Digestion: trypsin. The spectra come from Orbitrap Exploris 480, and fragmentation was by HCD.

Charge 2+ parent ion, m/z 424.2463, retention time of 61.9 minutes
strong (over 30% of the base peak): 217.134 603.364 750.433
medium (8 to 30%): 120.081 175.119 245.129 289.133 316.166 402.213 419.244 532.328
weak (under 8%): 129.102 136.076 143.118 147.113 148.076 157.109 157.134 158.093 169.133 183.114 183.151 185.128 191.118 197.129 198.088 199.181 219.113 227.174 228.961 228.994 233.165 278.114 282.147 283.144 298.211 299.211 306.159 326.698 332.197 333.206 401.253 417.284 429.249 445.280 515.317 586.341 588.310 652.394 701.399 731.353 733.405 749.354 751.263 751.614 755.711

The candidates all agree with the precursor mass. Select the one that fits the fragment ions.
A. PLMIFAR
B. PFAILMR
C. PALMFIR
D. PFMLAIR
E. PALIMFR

Answer: B
How many b and y ions match? 2 for A, 9 for B, 2 for C, 4 for D and 2 for E.

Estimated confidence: high
Peak identities: 120.081 [immonium F], 157.109 [y1-18], 157.134 [internal AI-28], 158.093 [y1-17], 175.119 [y1], 185.128 [internal AI], 191.118 [internal FA-28], 199.181 [internal IL-28], 217.134 [a2], 219.113 [internal FA], 227.174 [internal IL], 245.129 [b2], 289.133 [y2-17], 298.211 [internal AIL], 306.159 [y2], 316.166 [b3], 332.197 [internal FAI], 401.253 [a4], 402.213 [y3-17], 419.244 [y3], 429.249 [b4], 445.280 [internal FAIL], 532.328 [y4], 586.341 [y5-17], 603.364 [y5], 733.405 [y6-17], 750.433 [y6]